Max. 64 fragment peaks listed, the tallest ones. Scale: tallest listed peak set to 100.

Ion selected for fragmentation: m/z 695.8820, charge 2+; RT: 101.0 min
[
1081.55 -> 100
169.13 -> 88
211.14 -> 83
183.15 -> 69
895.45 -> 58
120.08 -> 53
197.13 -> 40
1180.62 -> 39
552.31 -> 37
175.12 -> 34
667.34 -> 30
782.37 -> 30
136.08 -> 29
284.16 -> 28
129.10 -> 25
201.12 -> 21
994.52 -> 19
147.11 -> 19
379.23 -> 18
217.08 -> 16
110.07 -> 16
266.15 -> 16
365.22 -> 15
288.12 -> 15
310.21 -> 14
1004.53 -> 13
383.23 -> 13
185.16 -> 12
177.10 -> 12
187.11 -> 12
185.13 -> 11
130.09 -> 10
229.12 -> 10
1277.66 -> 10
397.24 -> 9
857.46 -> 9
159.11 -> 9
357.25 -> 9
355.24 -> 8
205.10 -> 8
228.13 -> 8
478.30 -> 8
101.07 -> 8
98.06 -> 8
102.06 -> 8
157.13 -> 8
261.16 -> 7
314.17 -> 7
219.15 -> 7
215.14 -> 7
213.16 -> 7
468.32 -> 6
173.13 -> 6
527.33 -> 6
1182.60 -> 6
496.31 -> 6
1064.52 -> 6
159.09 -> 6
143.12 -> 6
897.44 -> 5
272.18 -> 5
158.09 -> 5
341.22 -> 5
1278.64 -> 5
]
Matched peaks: y1 = 175.12, y4 = 552.31, y5 = 667.34, y6 = 782.37, y7 = 895.45, y8 = 994.52, y9 = 1081.55, y10 = 1180.62, y11 = 1277.66, b2 = 211.14, b3 = 310.21, b4 = 397.24, b5 = 496.31, y1-NH3 = 158.09, y9-NH3 = 1064.52, b4-H2O = 379.23, b5-H2O = 478.30, a2 = 183.15, a5 = 468.32, internal-VS-CO = 159.11, internal-PV-CO = 169.13, internal-VI-CO = 185.16, internal-VS = 187.11, internal-PV = 197.13, internal-ID-CO = 201.12, internal-VI = 213.16, internal-TI = 215.14, internal-ID = 229.12, internal-PVS-H2O = 266.15, internal-PVS = 284.16, internal-PVSV = 383.23, immonium Y = 136.08
First choice: LPVSVIDDYTIR, 99%
Molecular formula: C63H103N15O20; Intensity explained: 71%; Cleavages seen: 9 of 11; Source protein: NAD(P)H-quinone oxidoreductase subunit I, chloroplastic (ndhI, Q2PMN6); Position in protein: 145-156; Species: Glycine max; Stretches of unproven order: Y9-I11

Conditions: Species: Glycine max. Conditions of this sample: material: leaf; setting: growth chamber, vermiculite; time: 28 days after planting. Digest: trypsin. Acquisition was done on Q Exactive HF.